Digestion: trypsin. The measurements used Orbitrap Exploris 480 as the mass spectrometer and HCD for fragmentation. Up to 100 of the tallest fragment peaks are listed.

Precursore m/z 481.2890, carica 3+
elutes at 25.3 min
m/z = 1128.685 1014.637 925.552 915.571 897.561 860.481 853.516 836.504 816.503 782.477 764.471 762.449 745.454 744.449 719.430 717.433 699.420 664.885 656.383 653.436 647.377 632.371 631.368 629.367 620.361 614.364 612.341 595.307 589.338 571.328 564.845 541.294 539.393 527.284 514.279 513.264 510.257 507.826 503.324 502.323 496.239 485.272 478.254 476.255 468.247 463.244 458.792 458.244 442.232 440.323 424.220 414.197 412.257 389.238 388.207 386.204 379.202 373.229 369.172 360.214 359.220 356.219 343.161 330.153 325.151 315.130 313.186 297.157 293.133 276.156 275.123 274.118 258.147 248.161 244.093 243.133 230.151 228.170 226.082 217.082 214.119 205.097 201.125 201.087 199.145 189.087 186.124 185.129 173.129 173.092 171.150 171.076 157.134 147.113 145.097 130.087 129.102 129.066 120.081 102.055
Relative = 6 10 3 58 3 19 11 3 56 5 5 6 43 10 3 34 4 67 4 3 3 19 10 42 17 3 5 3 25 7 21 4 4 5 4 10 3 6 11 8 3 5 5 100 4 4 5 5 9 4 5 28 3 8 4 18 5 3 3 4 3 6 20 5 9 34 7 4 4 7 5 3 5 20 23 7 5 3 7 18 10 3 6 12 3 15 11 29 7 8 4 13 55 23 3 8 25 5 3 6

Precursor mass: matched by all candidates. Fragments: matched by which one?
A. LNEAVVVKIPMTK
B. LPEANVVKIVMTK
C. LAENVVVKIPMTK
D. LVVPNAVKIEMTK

Candidate C: LAENVVVKIPMTK. Matched b and y ion counts: 14 for A, 4 for B, 18 for C and 4 for D.

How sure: almost certain
Matched peaks:
y4: 476.255
y12++: 664.885
y8: 915.571
y7: 816.503
a2: 157.134
y11++: 629.367
y6: 717.433
AEN internal: 315.130
b2: 185.129
AENV internal: 414.197
y5: 589.338
y1-H2O: 129.102
EN internal: 244.093
y1: 147.113
y10++: 564.845
ENV internal: 343.161
y2: 248.161
y11-H2O++: 620.361
AE internal: 201.087
b8: 853.516
NV-CO internal: 186.124
y9: 1014.637
NV internal: 214.119
ENV-H2O internal: 325.151
ENVV internal: 442.232
y1-NH3: 130.087
AE-CO internal: 173.092
EN-H2O internal: 226.082
NVV internal: 313.186
y5-H2O: 571.328
y9++: 507.826
imm(E): 102.055
y10: 1128.685
y4-H2O: 458.244
b5: 527.284
y2-H2O: 230.151
y3: 379.202
VVKI internal: 440.323
y6-H2O: 699.420
VV-CO internal: 171.150
y8-H2O: 897.561
VV internal: 199.145
VK internal: 228.170
b5-NH3: 510.257
y6++: 359.220
NVVV internal: 412.257
Looks chimeric with: TDLEILEK, 2+, precursor 480.77. Ions: b2 217.082, y2 276.156, y3 389.238, y4 502.323, y5 631.368, y6 744.449